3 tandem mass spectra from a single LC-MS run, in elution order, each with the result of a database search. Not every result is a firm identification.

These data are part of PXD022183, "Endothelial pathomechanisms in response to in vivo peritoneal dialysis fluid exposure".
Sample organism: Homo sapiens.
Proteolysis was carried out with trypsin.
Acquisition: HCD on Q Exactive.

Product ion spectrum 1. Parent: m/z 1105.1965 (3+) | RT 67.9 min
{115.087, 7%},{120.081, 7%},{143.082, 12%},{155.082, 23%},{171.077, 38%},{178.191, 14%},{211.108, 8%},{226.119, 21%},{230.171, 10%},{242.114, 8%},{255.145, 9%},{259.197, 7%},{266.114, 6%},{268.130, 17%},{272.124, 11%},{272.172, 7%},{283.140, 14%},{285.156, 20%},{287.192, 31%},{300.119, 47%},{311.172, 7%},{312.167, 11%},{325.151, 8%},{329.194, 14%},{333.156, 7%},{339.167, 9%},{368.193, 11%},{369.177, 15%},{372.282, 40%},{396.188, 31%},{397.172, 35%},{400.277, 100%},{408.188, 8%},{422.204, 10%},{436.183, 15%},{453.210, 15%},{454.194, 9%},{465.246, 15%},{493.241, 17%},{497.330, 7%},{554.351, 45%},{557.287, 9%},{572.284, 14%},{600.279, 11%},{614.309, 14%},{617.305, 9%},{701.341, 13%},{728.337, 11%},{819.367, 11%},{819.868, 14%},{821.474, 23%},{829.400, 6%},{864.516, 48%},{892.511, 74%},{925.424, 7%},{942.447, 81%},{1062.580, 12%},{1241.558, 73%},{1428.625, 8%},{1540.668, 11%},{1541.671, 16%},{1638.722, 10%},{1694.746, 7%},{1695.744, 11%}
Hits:
* (+229.16)-GLPGPP(+15.99)GAP(+15.99)GPQGFQGPP(+15.99)GEP(+15.99)GEP(+15.99)GASGPMGPR 0.70
Annotation: 120.08 [imm(F)], 143.08 [internal P(+15.99)G-CO], 155.08 [internal PG], 171.08 [internal P(+15.99)G], 211.11 [internal PP(+15.99)], 226.12 [internal PQ], 230.17 [intact tag], 242.11 [internal P(+15.99)GA], 255.15 [y_2-NH3], 259.20 [a_1], 268.13 [internal GPP(+15.99)], 272.17 [y_2], 283.14 [internal GPQ], 287.19 [b_1], 300.12 [internal P(+15.99)GE], 312.17 [y_3-NH3], 325.15 [internal GPP(+15.99)G], 329.19 [y_3], 333.16 [internal QGF], 339.17 [internal PP(+15.99)GA], 372.28 [a_2], 396.19 [internal P(+15.99)GPQ], 397.17 [internal PP(+15.99)GE], 400.28 [b_2], 422.20 [internal PGPP(+15.99)G], 453.21 [internal P(+15.99)GPQG], 493.24 [internal PGPP(+15.99)GA], 497.33 [b_3], 554.35 [b_4], 557.29 [y_5], 600.28 [internal P(+15.99)GPQGF], 614.31 [y_6], 701.34 [y_7], 819.37 [y_17^2], 819.87 [y_17^2 iso1], 821.47 [b_7], 829.40 [y_9], 864.52 [a_8], 892.51 [b_8], 925.42 [y_10-NH3], 942.45 [y_10], 1062.58 [b_10], 1241.56 [y_13], 1540.67 [y_16], 1541.67 [y_16 iso1], 1694.75 [y_18], 1695.74 [y_18 iso1]

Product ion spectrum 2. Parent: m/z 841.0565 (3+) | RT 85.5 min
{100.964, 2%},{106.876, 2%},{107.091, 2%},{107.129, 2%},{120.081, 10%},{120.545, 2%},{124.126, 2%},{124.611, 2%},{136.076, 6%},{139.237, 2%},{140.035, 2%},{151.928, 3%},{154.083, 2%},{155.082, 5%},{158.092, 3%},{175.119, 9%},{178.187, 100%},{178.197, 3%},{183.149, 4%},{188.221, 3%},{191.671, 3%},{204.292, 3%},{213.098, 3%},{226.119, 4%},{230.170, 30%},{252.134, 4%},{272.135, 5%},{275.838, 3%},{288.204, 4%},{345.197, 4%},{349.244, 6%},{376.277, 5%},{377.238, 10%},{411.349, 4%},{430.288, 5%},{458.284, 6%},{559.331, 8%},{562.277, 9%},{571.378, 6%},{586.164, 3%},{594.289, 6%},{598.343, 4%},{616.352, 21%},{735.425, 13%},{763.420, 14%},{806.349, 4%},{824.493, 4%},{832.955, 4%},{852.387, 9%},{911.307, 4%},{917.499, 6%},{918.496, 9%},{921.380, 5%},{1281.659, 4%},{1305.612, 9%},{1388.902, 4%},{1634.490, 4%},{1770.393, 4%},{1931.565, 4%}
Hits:
* (+229.16)-DLTGFPGPLNDQDN(+0.98)EDC(+57.02)INR selected as M+1 0.90
Cleavages seen: 10 of 19 | Organism: Homo sapiens | Order not shown by the fragments: P6-G7, P8-D13, E15-D16, C17-N19
Annotation: 120.08 [imm(F)], 158.09 [y_1-NH3], 175.12 [y_1], 230.17 [intact tag], 252.13 [internal PGP], 272.14 [y_2-NH3], 345.20 [b_1], 430.29 [a_2], 458.28 [b_2], 559.33 [b_3], 562.28 [y_4], 594.29 [internal PGPLND], 598.34 [b_4-H2O], 616.35 [b_4], 735.43 [a_5], 763.42 [b_5], 806.35 [y_6], 917.50 [b_7], 918.50 [b_7 iso1], 921.38 [y_7]

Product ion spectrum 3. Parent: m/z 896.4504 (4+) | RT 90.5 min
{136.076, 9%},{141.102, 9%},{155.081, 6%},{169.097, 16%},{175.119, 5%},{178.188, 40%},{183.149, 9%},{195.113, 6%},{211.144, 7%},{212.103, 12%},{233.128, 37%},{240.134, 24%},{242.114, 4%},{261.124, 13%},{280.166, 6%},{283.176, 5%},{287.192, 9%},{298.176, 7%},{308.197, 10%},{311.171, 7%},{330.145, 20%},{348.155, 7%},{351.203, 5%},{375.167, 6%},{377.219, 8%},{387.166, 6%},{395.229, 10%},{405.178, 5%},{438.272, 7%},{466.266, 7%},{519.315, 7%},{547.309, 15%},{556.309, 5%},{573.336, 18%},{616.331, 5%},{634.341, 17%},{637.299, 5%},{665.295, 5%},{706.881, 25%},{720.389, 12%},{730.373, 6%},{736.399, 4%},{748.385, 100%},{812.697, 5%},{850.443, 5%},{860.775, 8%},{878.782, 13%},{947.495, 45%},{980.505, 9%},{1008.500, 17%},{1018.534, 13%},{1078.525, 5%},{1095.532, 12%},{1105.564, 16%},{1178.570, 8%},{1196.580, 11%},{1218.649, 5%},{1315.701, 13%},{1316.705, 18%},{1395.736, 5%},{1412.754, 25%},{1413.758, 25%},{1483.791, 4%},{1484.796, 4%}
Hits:
* (+229.16)-GPYSNPYSTPYSGPYPAAAPPLSAPNYPTISR 0.99
Cleavages seen: 18 of 31 | Organism: Homo sapiens | Order not shown by the fragments: P2-Y3, P6-Y7, P10-A18, P28-S31
Annotation: 136.08 [imm(Y)], 141.10 [internal PA-CO], 155.08 [internal GP], 169.10 [internal PA], 175.12 [y_1], 183.15 [internal PL-CO], 195.11 [internal PP], 211.14 [internal PL], 212.10 [internal NP], 233.13 [internal PY-CO], 240.13 [internal PAA], 242.11 [internal SGP], 261.12 [internal PY], 280.17 [internal PLS-H2O], 287.19 [b_1], 298.18 [internal PLS], 308.20 [internal PPL], 311.17 [internal PAAA], 330.15 [internal PYS-H2O], 348.16 [internal PYS], 375.17 [internal NPY], 395.23 [internal PPLS], 405.18 [internal PYSG], 466.27 [internal PPLSA], 519.32 [a_3], 547.31 [b_3], 556.31 [y_5-NH3], 573.34 [y_5], 616.33 [b_4-H2O], 634.34 [b_4], 665.30 [internal PYSGPY], 706.88 [y_13^2], 720.39 [a_5], 730.37 [b_5-H2O], 736.40 [y_6], 748.39 [b_5], 850.44 [y_7], 947.50 [y_8], 980.51 [a_7], 1008.50 [b_7], 1018.53 [y_9], 1095.53 [b_8], 1105.56 [y_10], 1178.57 [b_9-H2O], 1196.58 [b_9], 1218.65 [y_11], 1315.70 [y_12], 1316.71 [y_12 iso1], 1395.74 [y_13-NH3], 1412.75 [y_13], 1413.76 [y_13 iso1], 1483.79 [y_14], 1484.80 [y_14 iso1]